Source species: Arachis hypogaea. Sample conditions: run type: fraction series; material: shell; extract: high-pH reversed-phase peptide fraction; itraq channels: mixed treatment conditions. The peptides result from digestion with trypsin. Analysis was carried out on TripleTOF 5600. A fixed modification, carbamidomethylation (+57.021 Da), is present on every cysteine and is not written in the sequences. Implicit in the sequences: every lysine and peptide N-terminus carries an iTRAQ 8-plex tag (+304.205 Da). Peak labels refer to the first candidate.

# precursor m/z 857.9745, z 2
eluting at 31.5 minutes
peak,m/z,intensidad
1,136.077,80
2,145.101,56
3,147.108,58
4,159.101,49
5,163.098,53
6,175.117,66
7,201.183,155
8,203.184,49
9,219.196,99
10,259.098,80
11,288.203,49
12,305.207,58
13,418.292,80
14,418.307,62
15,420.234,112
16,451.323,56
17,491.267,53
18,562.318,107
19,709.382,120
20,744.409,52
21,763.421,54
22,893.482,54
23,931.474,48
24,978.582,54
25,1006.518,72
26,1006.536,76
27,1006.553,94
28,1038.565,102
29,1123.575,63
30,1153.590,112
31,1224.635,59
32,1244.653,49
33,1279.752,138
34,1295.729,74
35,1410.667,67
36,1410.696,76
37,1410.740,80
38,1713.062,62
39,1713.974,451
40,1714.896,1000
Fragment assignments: 175.117 [y1 +R] | 1006.536 [y9] | 1153.590 [y10 +F] | 1224.635 [y11 +A] | 420.234 [b1 +D] | 562.318 [b3 +AA] | 709.382 [b4 +F] | 893.482 [b6 +PS] | 1006.553 [b7 +I] | 1714.896 [p]
First choice: DAAFPSISFVNSR
Estimated probability: 99%
Competing matches: -
Modified residues: only the fixed ones; Formula: C70[13C]7H119N20[15N]O23; Theoretical neutral mass: 1713.8993 Da; Error: +20.5 ppm; Explained intensity: 42%; Bonds covered: 7 of 12; From protein: DUF5110 domain-containing protein (Ahy_Scaffold1g107315, A0A444WVB5); Neutral mass: 1713.934 Da